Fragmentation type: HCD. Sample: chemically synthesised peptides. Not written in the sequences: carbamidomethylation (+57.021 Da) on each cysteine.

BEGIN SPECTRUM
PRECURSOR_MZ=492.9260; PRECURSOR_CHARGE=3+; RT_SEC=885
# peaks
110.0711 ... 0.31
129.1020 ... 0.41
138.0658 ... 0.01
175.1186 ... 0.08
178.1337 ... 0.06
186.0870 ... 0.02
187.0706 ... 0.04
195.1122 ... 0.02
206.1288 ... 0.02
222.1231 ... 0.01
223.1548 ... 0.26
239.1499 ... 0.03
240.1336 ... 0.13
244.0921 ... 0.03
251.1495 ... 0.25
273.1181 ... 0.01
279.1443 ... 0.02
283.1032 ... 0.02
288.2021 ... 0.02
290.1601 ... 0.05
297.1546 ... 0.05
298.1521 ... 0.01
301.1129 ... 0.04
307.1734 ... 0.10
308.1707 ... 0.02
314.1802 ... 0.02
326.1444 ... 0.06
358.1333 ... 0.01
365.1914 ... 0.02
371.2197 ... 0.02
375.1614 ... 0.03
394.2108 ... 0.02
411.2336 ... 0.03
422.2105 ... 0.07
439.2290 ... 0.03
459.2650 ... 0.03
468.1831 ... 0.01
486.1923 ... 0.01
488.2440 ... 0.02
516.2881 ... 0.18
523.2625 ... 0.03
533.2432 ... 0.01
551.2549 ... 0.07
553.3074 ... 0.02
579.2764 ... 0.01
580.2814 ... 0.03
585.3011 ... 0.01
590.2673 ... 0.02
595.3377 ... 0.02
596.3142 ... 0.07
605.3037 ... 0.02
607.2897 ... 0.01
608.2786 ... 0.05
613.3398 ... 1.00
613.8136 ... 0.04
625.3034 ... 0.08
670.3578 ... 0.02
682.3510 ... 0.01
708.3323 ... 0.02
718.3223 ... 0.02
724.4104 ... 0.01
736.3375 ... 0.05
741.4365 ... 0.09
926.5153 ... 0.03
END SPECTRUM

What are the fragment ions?
175.1186 y1, 288.2021 y2, 459.2650 y4, 516.2881 y5, 613.3398 y6, 307.1734 y6^2+, 741.4365 y7, 371.2197 y7^2+, 926.5153 y9, 585.3011 y12^2+, 613.8136 y13^2+, 670.3578 y14^2+, 251.1495 b2, 308.1707 b3, 365.1914 b4, 422.2105 b5, 551.2549 b6, 608.2786 b7, 736.3375 b8, 596.3142 y6-NH3, 724.4104 y7-NH3, 605.3037 y13-NH3^2+, 290.1601 b3-H2O, 533.2432 b6-H2O, 590.2673 b7-H2O, 718.3223 b8-H2O, 223.1548 a2, 523.2625 a6, 580.2814 a7, 186.0870 int(GQ), 187.0706 int(GE), 244.0921 int(GGE), 301.1129 int(GGGE), 314.1802 int(GQK), 326.1444 int(PGGN), 411.2336 int(GQKP), 439.2290 int(PGGNI), 110.0711 H immonium

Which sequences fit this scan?
HLGGGEGQKPGGNIR (confident)

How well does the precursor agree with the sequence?
Against the calculated m/z of 492.9271, the error is -2.1 ppm.

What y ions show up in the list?
y1, y2, y4, y5, y6, y7, y9, y12, y13 and y14.

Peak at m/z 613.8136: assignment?
The signal at m/z 613.8136 corresponds to y13^2+, namely the last 13 residues (GGGEGQKPGGNIR), charge 2+.